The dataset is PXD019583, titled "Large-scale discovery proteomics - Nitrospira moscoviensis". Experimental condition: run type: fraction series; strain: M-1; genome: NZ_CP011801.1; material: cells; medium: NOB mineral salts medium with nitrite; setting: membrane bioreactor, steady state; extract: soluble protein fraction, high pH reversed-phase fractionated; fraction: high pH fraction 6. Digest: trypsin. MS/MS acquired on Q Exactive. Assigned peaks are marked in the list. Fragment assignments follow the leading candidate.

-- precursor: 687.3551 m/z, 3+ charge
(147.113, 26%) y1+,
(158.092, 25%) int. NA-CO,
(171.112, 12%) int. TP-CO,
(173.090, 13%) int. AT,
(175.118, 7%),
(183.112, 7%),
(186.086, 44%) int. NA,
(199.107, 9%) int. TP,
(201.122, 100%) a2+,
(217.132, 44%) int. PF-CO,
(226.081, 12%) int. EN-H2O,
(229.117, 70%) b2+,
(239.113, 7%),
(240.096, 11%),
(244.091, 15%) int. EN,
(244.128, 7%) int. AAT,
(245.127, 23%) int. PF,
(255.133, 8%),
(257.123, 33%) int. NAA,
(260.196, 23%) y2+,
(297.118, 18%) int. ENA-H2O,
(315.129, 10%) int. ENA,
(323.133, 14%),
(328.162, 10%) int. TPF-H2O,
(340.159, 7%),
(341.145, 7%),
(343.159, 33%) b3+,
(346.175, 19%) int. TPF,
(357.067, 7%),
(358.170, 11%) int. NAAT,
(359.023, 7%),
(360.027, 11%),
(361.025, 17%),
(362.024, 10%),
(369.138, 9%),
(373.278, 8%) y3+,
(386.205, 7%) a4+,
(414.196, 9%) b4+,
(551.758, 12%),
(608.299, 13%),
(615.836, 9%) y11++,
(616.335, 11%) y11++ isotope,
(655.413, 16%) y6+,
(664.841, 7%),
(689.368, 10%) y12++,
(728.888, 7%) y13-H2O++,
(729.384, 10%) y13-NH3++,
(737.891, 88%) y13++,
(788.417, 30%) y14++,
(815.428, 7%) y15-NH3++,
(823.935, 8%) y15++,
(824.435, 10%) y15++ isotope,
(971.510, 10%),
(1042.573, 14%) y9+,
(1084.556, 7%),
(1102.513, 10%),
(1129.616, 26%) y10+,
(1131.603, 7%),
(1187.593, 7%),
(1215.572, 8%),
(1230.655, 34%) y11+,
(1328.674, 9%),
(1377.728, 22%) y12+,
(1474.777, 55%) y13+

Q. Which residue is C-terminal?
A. Residue: lysine (K).

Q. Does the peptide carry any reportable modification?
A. Yep: carbamidomethylation on C12.

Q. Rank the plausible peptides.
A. VENAATPFTSAC(cam)RPGQILK
Certainty: 99%

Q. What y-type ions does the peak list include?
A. y1, y2, y3, y6, y9, y10, y11, y12, y13, y14 and y15.

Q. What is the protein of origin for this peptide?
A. Phosphoribosylformylglycinamidine synthase subunit PurQ (purQ, A0A0K2G9V6), residues 119 to 137.

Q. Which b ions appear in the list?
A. b2, b3 and b4.